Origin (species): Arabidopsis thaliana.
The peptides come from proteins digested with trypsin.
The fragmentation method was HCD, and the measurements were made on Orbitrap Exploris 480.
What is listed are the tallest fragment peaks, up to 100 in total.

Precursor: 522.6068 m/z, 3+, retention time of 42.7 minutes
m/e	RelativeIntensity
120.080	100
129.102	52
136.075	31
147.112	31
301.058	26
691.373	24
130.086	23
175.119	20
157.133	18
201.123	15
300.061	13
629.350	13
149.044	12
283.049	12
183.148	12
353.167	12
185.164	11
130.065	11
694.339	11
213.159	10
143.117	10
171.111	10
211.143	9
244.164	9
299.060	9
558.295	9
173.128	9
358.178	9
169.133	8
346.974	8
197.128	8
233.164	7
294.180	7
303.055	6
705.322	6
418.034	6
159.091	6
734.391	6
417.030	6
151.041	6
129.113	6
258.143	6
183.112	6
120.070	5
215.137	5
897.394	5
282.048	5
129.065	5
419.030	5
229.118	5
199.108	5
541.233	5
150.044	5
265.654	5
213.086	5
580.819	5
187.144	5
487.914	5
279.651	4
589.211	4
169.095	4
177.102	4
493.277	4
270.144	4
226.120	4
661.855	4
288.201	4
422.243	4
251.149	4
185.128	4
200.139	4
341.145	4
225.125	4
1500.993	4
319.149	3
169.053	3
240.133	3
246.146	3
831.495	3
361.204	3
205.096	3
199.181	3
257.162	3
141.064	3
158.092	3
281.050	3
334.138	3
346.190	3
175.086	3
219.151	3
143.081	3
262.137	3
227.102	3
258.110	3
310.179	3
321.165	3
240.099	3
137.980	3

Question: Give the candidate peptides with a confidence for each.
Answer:
1) ISM(ox)PIM(ox)VAPTAFQK (99%)

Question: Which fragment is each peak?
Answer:
- 120.080: imm F
- 129.102: y_1-H2O
- 147.112: y_1
- 691.373: y_6
- 130.086: y_1-NH3
- 201.123: b_2
- 558.295: b_5
- 173.128: a_2
- 358.178: internal M(ox)PI
- 705.322: b_6
- 258.143: y_2-NH3
- 183.112: b_2-H2O
- 493.277: y_4
- 270.144: internal APT
- 422.243: y_3
- 257.162: y_2-H2O
- 346.190: y_6^2

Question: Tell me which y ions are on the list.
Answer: y1, y3, y4 and y6.

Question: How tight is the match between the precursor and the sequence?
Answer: Theoretical m/z 522.6071; mass error -0.5 ppm.